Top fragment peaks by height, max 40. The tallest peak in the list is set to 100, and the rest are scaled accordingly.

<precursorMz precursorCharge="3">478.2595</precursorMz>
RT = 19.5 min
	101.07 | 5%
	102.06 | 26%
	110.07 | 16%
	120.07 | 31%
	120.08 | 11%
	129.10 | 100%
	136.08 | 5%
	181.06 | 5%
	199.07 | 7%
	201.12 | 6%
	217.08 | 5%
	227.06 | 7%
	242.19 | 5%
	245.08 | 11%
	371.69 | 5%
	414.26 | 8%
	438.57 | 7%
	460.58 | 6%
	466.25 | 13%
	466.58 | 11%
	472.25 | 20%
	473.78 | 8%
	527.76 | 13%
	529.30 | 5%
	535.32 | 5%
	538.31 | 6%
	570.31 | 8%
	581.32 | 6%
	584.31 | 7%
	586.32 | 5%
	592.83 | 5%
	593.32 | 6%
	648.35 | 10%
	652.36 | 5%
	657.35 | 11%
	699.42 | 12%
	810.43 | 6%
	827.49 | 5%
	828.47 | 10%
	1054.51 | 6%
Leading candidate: EDLEKTRAELKT (secure)
Precursor error: -0.2 ppm; From protein: Moesin (MSN, P26038); Protein positions: 454-465; Protein's organism: Homo sapiens; Precursor neutral mass: 1431.757 Da; Residues whose order the peaks leave open: K5-A8, E9-K11
Peak annotations: y_1 at 120.07; y_8^2 at 473.78; y_9^2 at 538.31; y_11^2 at 652.36; b_2 at 245.08; b_8^2 at 472.25; b_11^2 at 657.35; y_6-H2O at 699.42; y_9-H2O^2 at 529.30; b_2-H2O at 227.06; b_9-H2O at 1054.51; b_9-H2O^2 at 527.76; b_10-H2O^2 at 584.31; b_11-H2O^2 at 648.35; a_1 at 102.06; a_2 at 217.08; LK internal at 242.19

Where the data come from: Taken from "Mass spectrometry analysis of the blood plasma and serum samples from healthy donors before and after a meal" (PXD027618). The specimen is from Homo sapiens. Conditions of this sample: material: blood serum; clinical group: healthy; extract: endogenous peptides (below 10 kDa ultrafiltrate, C18 desalted). Protease digestion: not performed. Tandem mass spectra were obtained on Q Exactive HF.